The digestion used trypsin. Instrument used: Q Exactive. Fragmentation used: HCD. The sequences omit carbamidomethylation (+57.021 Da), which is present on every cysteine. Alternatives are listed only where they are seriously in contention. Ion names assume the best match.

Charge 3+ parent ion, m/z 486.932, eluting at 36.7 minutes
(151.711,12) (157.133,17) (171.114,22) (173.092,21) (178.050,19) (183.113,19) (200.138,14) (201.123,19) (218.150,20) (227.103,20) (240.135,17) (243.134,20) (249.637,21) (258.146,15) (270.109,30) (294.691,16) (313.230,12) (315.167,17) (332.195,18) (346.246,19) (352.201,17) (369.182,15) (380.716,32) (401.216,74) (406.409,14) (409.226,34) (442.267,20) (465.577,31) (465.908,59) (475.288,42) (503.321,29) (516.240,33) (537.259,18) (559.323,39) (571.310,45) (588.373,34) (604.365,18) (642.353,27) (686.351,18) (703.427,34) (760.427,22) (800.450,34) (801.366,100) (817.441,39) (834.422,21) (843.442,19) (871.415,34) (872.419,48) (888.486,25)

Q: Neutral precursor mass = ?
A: Using (m/z − 1.00728) × 3, the mass is 1457.774 Da.

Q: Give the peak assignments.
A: 571.310 b5 | 475.288 y4 | 817.441 y8 | 871.415 b9 | 409.226 y8++ | 588.373 y5 | 380.716 y7++ | 642.353 b6 | 888.486 y9 | 760.427 y7 | 218.150 y2 | 442.267 b4 | 346.246 y3 | 183.113 b2-NH3 | 201.123 y2-NH3 | 352.201 y6++ | 294.691 y5++ | 200.138 b2

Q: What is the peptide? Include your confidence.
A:
1. KALEEAGGDIEKAK (confidence 0.90)
2. KALEEAGGDLEKAK (confidence 0.10)

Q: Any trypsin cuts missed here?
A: 2 altogether: after K1 and K12.

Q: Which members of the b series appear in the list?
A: b2, b4, b5, b6 and b9.

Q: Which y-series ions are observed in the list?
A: y2, y3, y4, y5, y6, y7, y8 and y9.